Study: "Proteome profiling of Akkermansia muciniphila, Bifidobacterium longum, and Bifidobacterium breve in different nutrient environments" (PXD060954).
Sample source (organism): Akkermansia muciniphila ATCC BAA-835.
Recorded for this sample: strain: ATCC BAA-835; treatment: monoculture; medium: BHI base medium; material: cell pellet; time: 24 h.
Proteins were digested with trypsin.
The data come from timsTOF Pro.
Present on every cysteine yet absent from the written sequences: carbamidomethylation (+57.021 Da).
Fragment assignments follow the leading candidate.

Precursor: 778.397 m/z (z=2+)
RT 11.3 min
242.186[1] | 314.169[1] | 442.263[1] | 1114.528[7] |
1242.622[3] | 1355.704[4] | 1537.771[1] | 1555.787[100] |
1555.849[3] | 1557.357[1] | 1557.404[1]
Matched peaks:
1114.53  y11
1242.62  y12 +K
1355.70  y13 +L
314.17  b3 +AEL
442.26  b4 +K
1555.79  p
Best match: AELKPGTEAGMQAPR (60%) / another sequence or form (40%)
Precursor neutral mass: 1554.779 Da